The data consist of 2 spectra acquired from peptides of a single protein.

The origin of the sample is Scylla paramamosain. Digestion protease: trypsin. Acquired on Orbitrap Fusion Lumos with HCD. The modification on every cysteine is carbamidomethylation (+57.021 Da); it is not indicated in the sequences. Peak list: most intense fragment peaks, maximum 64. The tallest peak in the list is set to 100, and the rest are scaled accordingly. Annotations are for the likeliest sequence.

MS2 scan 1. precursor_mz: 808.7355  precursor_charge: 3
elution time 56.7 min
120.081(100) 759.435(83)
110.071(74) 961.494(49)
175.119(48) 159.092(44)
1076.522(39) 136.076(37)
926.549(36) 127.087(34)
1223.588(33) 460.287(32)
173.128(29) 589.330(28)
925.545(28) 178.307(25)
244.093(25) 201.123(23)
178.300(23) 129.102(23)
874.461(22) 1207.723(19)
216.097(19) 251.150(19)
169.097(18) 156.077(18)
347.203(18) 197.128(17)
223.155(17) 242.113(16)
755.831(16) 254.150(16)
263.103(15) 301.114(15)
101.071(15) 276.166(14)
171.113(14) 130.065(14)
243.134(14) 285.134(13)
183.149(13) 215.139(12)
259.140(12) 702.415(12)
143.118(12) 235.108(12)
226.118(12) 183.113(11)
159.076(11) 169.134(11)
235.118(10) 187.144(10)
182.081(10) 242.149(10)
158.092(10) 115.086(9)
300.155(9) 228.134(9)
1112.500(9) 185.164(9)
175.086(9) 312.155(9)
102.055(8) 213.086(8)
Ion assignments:
175.119,y1 +R
276.166,y2 +T
347.203,y3 +A
460.287,y4 +L
589.330,y5 +E
702.415,y6 +L
759.435,y7 +G
874.461,y8 +D
961.494,y9 +S
1076.522,y10 +D
1223.588,y11 +F
159.076,b2 +GT
158.092,y1-NH3
259.140,y2-NH3
242.113,b3-H2O
300.155,internal-EGL
301.114,internal-NEG
101.071,immonium Q
102.055,immonium E
120.081,immonium F
Potential peptides:
#1 GTTSQINEGLTVFDSDGLELATR (near certain)

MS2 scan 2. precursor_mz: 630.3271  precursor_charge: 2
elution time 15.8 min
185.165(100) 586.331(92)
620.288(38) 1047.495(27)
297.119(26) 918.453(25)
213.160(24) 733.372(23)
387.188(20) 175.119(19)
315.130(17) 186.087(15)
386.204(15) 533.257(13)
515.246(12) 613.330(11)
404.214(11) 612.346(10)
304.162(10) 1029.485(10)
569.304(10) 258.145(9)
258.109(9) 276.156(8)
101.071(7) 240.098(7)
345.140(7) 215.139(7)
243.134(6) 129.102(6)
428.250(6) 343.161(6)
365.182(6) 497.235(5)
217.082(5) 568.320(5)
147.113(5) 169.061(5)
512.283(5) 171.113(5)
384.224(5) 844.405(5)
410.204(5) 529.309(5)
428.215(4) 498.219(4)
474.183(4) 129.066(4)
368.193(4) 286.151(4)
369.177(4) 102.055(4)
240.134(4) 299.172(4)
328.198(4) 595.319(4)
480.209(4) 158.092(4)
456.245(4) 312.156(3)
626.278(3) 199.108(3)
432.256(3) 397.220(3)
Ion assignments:
147.113,y1 +K
276.156,y2 +E
404.214,y3 +Q
533.257,y4 +E
620.288,y5 +S
733.372,y6 +L
918.453,y8 +GQ
1047.495,y9 +E
213.160,b2 +VI
129.102,y1-H2O
258.145,y2-H2O
386.204,y3-H2O
387.188,y3-NH3
515.246,y4-H2O
844.405,y7-NH3
1029.485,y9-H2O
185.165,a2
158.092,internal-GQ-CO
186.087,internal-GQ
215.139,internal-IE-CO
217.082,internal-SE
240.098,internal-EQ-H2O
243.134,internal-IE
258.109,internal-EQ
297.119,internal-EGQ-H2O
299.172,internal-GQL
315.130,internal-EGQ
345.140,internal-SEQ
428.215,internal-IEGQ
474.183,internal-SEQE
101.071,immonium Q
102.055,immonium E
Potential peptides:
#1 VIEGQLSEQEK (near certain)

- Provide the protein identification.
  Uncharacterized protein (D2DT20).

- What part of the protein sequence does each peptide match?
  GTTSQINEGLTVFDSDGLELATR (27-49), VIEGQLSEQEK (84-94).

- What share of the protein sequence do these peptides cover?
  A total of 34 of 147 residues (23%).